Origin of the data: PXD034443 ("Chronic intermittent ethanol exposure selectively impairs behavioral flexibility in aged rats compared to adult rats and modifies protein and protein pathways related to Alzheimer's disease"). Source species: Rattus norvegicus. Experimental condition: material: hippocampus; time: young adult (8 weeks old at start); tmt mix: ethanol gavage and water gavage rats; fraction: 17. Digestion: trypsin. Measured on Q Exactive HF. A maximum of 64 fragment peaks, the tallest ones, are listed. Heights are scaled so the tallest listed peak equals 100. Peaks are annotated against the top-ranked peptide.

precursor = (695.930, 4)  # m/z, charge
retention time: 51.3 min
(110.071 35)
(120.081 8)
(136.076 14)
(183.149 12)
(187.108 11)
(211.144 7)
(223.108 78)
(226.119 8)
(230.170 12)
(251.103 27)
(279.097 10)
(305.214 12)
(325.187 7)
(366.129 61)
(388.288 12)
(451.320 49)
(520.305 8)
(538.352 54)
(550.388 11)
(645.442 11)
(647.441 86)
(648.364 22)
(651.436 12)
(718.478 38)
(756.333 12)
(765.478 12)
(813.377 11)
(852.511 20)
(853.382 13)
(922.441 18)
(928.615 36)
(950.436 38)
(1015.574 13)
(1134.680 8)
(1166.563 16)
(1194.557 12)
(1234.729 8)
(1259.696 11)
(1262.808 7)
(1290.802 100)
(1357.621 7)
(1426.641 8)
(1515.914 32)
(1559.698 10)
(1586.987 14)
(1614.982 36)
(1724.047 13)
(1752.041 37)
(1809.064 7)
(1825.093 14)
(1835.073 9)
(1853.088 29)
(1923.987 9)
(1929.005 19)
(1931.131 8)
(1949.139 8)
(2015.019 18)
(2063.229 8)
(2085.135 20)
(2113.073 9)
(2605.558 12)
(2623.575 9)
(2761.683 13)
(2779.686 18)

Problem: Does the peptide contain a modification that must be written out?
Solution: Yes (a TMTpro tag on the N-terminus, a TMTpro tag on K6 and a TMTpro tag on K17).

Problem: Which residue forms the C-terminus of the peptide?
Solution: Lysine (K)

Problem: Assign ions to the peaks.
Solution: 451.320 is y1 | 550.388 is y2 | 647.441 is y3 | 718.478 is y4 | 928.615 is y6 | 520.305 is b2 | 648.364 is b3 | 1290.802 is b6 | 1515.914 is b8 | 1614.982 is b9 | 1752.041 is b10 | 1853.088 is b11 | 2063.229 is b13 | 1835.073 is b11-H2O | 1262.808 is a6 | 1586.987 is a9 | 1724.047 is a10 | 1825.093 is a11 | 183.149 is internal PL-CO | 211.144 is internal PL | 226.119 is internal QP | 325.187 is internal PQV | 110.071 is immonium H | 305.214 is whole tag

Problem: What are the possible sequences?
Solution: [+304.2071]-SQQPLK[+304.2071]PQVHTPIAPVK[+304.2071] (0.99)

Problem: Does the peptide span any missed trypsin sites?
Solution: No site was missed.